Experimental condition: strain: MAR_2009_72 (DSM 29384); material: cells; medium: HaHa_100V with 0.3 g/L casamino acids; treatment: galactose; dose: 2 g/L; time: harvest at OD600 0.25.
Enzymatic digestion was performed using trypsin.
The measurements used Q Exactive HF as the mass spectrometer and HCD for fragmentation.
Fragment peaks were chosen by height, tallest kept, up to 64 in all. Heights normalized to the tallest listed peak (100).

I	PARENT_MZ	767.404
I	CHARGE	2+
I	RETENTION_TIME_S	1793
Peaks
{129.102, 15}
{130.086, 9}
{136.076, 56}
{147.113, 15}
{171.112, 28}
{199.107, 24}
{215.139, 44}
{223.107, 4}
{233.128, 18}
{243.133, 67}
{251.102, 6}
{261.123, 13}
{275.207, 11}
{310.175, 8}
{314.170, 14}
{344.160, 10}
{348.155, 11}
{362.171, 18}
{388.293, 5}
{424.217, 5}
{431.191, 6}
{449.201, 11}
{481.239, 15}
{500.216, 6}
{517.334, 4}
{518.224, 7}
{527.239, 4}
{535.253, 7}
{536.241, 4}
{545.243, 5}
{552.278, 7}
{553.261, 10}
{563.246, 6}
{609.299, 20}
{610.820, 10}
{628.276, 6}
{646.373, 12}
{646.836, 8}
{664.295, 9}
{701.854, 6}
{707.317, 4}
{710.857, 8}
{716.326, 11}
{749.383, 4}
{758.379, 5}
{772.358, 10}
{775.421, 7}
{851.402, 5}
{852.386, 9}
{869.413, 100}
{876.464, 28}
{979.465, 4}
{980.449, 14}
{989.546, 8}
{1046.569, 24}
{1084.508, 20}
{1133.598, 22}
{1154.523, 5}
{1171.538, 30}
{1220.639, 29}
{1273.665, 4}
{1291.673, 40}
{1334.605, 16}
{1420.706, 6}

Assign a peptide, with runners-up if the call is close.
IEASSGLTEEEIKK
Est. probability: 0.99

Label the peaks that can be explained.
129.102 y1-H2O
130.086 y1-NH3
147.113 y1
171.112 int(GL)
215.139 a2
243.133 b2
275.207 y2
314.170 b3
388.293 y3
517.334 y4
527.239 b6-H2O
610.820 y11^2+
646.373 y5
701.854 y13-H2O^2+
710.857 y13^2+
758.379 y6-NH3
775.421 y6
876.464 y7
989.546 y8
1046.569 y9
1133.598 y10
1220.639 y11
1273.665 y12-H2O
1291.673 y12
1420.706 y13
Probable co-eluting peptide: TPYSSQPYGAGNYK, charge 2, m/z 766.86; its peaks: b2 199.107, y2 310.175, b3 362.171, y3 424.217, b4 449.201, y4 481.239, y5 552.278, y6 609.299, b6 664.295, y7 772.358, y8 869.413, y10 1084.508, y11 1171.538, y12 1334.605